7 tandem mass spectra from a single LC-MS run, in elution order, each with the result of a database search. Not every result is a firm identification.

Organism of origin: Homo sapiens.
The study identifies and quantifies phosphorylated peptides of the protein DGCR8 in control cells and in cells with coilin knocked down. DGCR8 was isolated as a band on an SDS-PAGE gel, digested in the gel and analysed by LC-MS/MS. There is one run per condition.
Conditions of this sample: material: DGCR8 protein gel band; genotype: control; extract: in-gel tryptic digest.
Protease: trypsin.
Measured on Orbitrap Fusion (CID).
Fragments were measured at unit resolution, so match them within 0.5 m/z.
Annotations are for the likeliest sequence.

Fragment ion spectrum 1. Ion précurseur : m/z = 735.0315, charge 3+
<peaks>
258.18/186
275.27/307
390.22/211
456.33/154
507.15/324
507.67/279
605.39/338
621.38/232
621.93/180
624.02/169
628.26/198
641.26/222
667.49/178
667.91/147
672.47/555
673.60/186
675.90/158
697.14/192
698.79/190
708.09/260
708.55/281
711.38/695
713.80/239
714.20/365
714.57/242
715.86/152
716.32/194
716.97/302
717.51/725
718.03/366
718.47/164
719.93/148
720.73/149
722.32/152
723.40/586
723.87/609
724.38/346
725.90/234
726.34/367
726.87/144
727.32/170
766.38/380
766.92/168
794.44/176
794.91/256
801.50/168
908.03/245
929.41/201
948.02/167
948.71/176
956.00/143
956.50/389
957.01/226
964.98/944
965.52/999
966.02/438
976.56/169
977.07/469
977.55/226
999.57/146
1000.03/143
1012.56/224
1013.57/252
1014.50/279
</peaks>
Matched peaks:
275.27 y2 +QK
390.22 y3 +N(+0.98)
672.47 y6 +PGK
999.57 y9 +EVV
948.02 y17^2+
976.56 y18^2+ +G
628.26 b6
929.41 b9 +TSI
667.49 b12^2+ +KFE
716.97 b13^2+ +V
766.38 b14^2+ +V
605.39 b17^3+ +PGK
964.98 b18^2+ +N(+0.98)
258.18 y2-NH3
456.33 b4 or b9-H2O^2+
673.60 y6 M+1
Leading candidate: NHGM(+15.99)GDTSIKFEVVPGKN(+0.98)QK
Reliability: 0.95
Modifications: oxidation on M4 and deamidation on N18
Calculated monoisotopic mass: 2202.0739 Da
Bonds covered: 10 of 19
From protein: Microprocessor complex subunit DGCR8 (DGCR8, Q8WYQ5)
Observed mass: 2202.073 Da
Stretches of unproven order: N1-H2, M4-D6, T7-I9, K10-F11, P15-K17, Q19-K20

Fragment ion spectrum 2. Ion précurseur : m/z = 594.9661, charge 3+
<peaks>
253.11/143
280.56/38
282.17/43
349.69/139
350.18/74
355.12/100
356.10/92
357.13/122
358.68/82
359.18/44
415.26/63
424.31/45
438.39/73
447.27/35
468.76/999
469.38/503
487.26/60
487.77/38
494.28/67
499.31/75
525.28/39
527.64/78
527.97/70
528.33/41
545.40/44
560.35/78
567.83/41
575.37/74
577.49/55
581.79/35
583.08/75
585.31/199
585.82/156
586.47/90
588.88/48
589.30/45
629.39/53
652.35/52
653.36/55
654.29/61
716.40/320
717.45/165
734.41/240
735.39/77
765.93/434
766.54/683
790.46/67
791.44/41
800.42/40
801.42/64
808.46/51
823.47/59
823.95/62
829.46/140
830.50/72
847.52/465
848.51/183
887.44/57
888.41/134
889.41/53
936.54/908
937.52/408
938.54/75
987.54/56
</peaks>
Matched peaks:
438.39 y3 +YKK
575.37 y4 +H
936.54 y7 +PC(+47.98)L
468.76 y7^2+
765.93 y13^2+
823.47 y14^2+ +D
253.11 b2 +HD
350.18 b3 +P
447.27 b4 +P
560.35 b5 +L
734.41 b7 +SS
847.52 b8 +I
424.31 b8^2+
629.39 b6-H2O
716.40 b7-H2O
358.68 b7-H2O^2+
829.46 b8-H2O
735.39 b7 M+1
830.50 b8-H2O M+1
848.51 b8 M+1
937.52 y7 M+1
Leading candidate: HDPPLSSIPC(+47.98)LHYKK
Reliability: 0.80
Observed mass: 1781.876 Da

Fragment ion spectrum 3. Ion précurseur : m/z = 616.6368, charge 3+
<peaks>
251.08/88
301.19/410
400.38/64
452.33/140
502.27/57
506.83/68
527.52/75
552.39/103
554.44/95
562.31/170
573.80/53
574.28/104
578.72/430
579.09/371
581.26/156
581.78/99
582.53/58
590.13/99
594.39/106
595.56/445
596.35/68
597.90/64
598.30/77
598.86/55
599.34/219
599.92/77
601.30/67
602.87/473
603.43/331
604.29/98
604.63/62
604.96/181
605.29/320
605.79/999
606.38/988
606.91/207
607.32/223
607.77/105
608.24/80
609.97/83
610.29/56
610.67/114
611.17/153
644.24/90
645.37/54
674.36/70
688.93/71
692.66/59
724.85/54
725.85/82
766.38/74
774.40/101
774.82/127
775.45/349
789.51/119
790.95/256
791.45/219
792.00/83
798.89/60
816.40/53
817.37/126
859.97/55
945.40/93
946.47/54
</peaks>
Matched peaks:
301.19 y3 +PGK
400.38 y4 +V
775.45 y7 +FEV
452.33 y8^2+ +K
552.39 y10^2+ +SI
602.87 y11^2+ +T
688.93 y13^2+ +GD
790.95 y15^2+ +GM(+15.99)
578.72 y16^3+ +H(+15.99)
644.24 b6
945.40 b9 +TSI
724.85 b13^2+
774.82 b14^2+ +V
610.29 y6-H2O
251.08 b2-NH3
946.47 b9 M+1
Leading candidate: NH(+15.99)GM(+15.99)GDTSIKFEVVPGK
Reliability: 0.75
Observed mass: 1846.889 Da

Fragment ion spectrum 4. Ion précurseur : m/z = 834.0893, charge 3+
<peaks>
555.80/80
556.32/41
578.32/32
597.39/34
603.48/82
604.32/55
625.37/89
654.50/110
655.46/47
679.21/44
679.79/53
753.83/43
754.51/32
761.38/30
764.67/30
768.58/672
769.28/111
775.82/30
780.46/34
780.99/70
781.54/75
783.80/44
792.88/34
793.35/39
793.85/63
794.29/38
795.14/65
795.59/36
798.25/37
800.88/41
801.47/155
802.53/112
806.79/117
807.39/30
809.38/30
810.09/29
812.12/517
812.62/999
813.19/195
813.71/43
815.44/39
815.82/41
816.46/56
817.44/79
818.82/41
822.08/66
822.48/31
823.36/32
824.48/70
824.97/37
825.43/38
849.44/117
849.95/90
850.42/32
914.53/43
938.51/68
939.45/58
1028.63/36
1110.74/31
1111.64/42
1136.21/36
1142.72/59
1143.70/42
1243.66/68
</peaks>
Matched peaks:
597.39 y5
654.50 y6 +G
801.47 y7 +F
914.53 y8 +L
1028.63 y9 +N
1142.72 y10 +N
625.37 b5-H2O
938.51 b8-H2O
655.46 y6 M+1
1143.70 y10 M+1
Leading candidate: QTQQ(+0.98)RPTDMSALNNLFGPQKPK
Reliability: 0.20
Alternatives: QTQ(+0.98)QRPTDMSALNNLFGPQKPK (0.20); QTQQRPTDMSALN(+0.98)NLFGPQKPK (0.15); QTQQRPTDMSALNN(+0.98)LFGPQKPK (0.05)
Same sequence; the site is what is uncertain.
Observed mass: 2499.246 Da

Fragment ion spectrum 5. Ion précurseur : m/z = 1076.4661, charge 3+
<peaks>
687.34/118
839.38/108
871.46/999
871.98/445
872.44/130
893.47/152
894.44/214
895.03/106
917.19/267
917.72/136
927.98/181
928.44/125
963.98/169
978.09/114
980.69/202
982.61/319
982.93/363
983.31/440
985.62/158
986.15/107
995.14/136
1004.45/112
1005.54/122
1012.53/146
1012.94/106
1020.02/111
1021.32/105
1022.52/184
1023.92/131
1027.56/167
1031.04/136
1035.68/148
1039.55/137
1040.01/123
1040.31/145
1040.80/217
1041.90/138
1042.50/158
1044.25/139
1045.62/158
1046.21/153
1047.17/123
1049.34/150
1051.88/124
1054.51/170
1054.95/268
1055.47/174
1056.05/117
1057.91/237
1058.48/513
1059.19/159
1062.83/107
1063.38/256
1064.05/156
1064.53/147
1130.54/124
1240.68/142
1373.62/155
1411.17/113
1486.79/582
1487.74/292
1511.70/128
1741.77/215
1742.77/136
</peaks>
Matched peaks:
1741.77 y14
871.46 y14^2+
927.98 y15^2+ +L
1373.62 b11
687.34 b11^2+
1486.79 b12 +L
1411.17 b23^2+
1044.25 b8 or b17-H2O^2+
1487.74 b12 M+1
1742.77 y14 M+1
Leading candidate: IEREEEEEEEALPLDM(+31.99)MDEDDLQLM(+15.99)K
Reliability: 0.10
Alternatives: IEREEEEEEEALPLDMM(+31.99)DEDDLQLM(+15.99)K (0.10); IEREEEEEEEALPLDM(+31.99)M(+15.99)DEDDLQLMK (0.10)
Same sequence; the site is what is uncertain.
Observed mass: 3226.376 Da

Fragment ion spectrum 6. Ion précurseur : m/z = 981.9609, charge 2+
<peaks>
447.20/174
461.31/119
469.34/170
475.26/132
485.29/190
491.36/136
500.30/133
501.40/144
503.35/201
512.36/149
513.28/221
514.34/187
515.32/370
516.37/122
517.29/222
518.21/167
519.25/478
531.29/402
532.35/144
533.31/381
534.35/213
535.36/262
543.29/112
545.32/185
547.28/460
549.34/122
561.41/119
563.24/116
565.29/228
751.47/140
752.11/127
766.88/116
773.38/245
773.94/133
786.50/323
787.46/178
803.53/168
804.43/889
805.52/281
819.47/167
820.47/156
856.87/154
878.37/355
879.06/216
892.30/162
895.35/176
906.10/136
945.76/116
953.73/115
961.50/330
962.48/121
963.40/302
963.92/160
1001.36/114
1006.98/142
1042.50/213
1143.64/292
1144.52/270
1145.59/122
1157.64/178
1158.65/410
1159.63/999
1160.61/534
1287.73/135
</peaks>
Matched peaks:
803.53 y7
1159.63 y11
1287.73 y12 +Q
447.20 b4
804.43 b8
500.30 b5-H2O
786.50 b8-H2O
1143.64 b12-NH3
805.52 b8 M+1
Leading candidate: M(+15.99)SIVASAQP(+15.99)GGEPLC(+57.02)TVDV
Reliability: 0.35
Observed mass: 1961.907 Da

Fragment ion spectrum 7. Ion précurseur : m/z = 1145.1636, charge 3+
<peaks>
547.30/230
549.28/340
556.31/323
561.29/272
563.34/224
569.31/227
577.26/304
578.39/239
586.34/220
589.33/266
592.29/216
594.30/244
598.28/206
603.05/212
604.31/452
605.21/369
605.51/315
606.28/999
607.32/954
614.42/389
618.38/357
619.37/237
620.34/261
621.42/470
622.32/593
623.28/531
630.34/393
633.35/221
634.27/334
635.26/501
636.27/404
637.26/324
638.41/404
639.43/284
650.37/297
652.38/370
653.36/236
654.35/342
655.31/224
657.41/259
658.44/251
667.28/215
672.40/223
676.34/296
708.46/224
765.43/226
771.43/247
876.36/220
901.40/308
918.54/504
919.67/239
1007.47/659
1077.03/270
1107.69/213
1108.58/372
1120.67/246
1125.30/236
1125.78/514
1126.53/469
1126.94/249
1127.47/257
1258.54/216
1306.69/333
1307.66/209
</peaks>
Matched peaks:
765.43 y7
1007.47 y9 +LE
1120.67 y10 +L
1306.69 y12 +DA
1258.54 y22^2+
657.41 b6
771.43 b7 +N
918.54 b8 +F
618.38 y6-H2O
876.36 y8-H2O
919.67 b8 M+1
Leading candidate: VDEEALNFPYEDDFDNDVDALLEEGLC(+47.98)APK
Reliability: 0.35
Observed mass: 3432.469 Da